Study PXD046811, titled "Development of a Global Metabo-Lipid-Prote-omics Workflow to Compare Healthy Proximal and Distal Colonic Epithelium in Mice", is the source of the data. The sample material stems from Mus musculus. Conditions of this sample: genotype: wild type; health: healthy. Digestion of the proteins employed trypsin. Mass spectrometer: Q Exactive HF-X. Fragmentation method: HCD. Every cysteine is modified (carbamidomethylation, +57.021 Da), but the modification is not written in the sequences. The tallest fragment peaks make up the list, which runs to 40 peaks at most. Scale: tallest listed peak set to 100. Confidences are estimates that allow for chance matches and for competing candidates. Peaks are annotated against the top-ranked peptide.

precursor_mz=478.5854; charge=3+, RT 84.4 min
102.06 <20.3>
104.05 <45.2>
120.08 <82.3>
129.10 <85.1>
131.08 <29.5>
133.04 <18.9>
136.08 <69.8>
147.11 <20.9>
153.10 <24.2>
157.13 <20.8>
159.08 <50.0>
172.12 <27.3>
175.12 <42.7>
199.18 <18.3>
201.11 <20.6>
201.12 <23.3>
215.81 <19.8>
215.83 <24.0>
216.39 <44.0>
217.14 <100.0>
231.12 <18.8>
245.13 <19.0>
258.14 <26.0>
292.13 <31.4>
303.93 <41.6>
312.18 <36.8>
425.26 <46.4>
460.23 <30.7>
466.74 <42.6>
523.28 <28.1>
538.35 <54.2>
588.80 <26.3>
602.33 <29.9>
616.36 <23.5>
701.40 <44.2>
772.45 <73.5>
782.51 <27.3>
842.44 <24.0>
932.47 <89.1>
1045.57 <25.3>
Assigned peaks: internal-MI-CO 217.14, y7 932.47, y6 772.45, Y immonium 136.08, y4 538.35, b2 159.08, y3 425.26, M immonium 104.05, y5 701.40, y1 175.12, y7++ 466.74, y2 312.18, a2 131.08, y8++ 523.28, y9++ 588.80, b3 258.14, y8 1045.57, internal-MI 245.13, C(cam) immonium 133.04, internal-VM 231.12
Candidates, best first:
1) TGVMICAYLLHR: 0.99
Modified residues: only the fixed ones
Chemical formula: C63H104N18O16S2
Mass error: +1.7 ppm
Explained intensity: 58%
Cleavages seen: 10 of 11
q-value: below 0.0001
Source protein: Phosphatidylinositol 3,4,5-trisphosphate 3-phosphatase and dual-specificity protein phosphatase PTEN (Pten, O08586)
Taxon: Mus musculus
Measured neutral mass: 1432.734 Da
Order not fixed by the main ion series: T1-G2